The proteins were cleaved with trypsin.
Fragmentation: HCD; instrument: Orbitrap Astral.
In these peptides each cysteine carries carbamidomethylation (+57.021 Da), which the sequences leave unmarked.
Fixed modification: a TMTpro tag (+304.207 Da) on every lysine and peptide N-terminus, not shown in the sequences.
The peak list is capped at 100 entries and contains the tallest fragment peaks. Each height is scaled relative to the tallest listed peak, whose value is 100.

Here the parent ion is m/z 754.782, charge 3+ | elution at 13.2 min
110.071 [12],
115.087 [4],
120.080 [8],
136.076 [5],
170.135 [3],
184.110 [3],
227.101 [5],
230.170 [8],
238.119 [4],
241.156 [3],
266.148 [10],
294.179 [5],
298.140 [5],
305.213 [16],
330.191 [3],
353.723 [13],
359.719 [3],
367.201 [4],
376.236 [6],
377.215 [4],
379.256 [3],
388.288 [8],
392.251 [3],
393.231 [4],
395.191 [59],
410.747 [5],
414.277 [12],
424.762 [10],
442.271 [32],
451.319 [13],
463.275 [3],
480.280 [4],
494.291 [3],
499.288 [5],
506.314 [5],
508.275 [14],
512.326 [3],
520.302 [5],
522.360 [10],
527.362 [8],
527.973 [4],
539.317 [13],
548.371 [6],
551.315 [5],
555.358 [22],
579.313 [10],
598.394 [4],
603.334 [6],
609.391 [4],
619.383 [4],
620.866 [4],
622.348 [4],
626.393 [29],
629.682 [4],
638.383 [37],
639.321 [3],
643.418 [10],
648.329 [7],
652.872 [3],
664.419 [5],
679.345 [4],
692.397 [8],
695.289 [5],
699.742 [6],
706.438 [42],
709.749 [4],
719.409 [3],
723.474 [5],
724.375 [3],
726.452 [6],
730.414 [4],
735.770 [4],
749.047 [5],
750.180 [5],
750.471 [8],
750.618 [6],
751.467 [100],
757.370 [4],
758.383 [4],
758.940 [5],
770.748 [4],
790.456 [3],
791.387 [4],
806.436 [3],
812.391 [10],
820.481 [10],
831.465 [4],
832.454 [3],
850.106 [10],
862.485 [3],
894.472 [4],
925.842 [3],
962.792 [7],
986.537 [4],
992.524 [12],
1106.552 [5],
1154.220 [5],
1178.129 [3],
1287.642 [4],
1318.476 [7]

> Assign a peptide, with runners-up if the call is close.
1. SFVIPPAELAINPSAK, almost certain

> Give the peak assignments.
751.467 → b4
395.191 → internal-PPAE
706.438 → y4
638.383 → b3
305.213 → intact tag
508.275 → internal-PPAEL
451.319 → y1
353.723 → y4(2+)
539.317 → b2
820.481 → y5
579.313 → internal-PPAELA
266.148 → internal-PPA
522.360 → y2
120.080 → immonium F
298.140 → internal-PAE
410.747 → y5(2+)
723.474 → a4
609.391 → y3
494.291 → y7-NH3(2+)
392.251 → b1

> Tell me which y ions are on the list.
y1, y2, y3, y4 and y5.

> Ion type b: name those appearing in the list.
b1, b2, b3 and b4.